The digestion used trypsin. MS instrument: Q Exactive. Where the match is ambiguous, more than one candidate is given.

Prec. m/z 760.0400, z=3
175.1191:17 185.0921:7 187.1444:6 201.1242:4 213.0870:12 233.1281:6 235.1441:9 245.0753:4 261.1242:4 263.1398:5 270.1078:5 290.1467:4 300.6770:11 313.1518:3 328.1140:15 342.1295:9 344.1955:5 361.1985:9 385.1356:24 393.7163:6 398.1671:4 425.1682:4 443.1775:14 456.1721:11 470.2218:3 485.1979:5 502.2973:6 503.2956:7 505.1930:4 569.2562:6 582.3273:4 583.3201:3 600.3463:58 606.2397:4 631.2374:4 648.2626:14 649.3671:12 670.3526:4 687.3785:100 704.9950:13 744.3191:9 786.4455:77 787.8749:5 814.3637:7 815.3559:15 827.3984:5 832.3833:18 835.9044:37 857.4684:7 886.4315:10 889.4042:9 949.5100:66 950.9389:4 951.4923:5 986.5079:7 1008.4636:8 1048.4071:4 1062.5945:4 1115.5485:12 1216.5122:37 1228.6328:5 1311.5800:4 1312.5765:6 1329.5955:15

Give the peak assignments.
- y1 +R, 175.1191
- y4 +SQI, 503.2956
- y5 +P, 600.3463
- y5++, 300.6770
- y6 +S, 687.3785
- y6++, 344.1955
- y7 +V, 786.4455
- y8 +Y, 949.5100
- y9 +I, 1062.5945
- b2 +SP, 185.0921
- b5 +DAN, 485.1979
- b6 +Y, 648.2626
- b8 +LA, 832.3833
- b9 +G, 889.4042
- b12 +PDD, 1216.5122
- b13 +I, 1329.5955
- y5-NH3, 583.3201
- y6-NH3, 670.3526
- b6-NH3, 631.2374
- b7-NH3, 744.3191
- b8-NH3, 815.3559
- b13-H2O, 1311.5800
- b13-NH3, 1312.5765
- int(PD), 213.0870
- int(YV-CO), 235.1441
- int(YV), 263.1398
- int(GPD), 270.1078
- int(PSQ), 313.1518
- int(PDD), 328.1140
- int(GPDD), 385.1356
- int(PDAN), 398.1671

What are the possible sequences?
SPDANYLAGPDDIYVSPSQIR - 0.99